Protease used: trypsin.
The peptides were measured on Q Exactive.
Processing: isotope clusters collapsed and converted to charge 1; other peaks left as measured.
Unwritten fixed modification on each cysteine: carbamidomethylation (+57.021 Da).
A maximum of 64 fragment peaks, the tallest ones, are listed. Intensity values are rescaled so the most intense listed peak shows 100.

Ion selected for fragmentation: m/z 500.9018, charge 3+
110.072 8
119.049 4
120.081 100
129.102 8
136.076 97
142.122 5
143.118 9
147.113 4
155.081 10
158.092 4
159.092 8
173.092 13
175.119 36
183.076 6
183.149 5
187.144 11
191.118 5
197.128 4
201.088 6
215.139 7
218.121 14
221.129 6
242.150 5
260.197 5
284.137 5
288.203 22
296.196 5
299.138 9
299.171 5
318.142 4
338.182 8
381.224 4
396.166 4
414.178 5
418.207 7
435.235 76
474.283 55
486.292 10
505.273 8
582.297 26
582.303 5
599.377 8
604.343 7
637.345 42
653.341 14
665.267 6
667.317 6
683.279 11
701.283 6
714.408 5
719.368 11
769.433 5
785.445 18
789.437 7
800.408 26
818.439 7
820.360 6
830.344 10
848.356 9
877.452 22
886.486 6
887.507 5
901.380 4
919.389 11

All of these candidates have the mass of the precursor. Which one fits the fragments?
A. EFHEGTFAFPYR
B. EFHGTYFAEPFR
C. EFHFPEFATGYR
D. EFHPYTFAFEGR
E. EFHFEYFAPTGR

The answer is EFHEGTFAFPYR, option A. Count the b and y ions that match: 11 for A, 2 for B, 3 for C, 2 for D and 2 for E.

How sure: confident
Ions assigned: y1+ +R (175.119), y2+ +Y (338.182), y3+ +P (435.235), y3++ (218.121), y4+ +F (582.303), y5+ +A (653.341), y6+ +F (800.408), b3+ +EFH (414.178), b6+ +EGT (701.283), b7+ +F (848.356), b8+ +A (919.389), y1-NH3+ (158.092), y3-NH3+ (418.207), b3-H2O+ (396.166), b6-H2O+ (683.279), b7-H2O+ (830.344), b8-H2O+ (901.380), a7+ (820.360), immonium H (110.072), immonium F (120.081), immonium Y (136.076)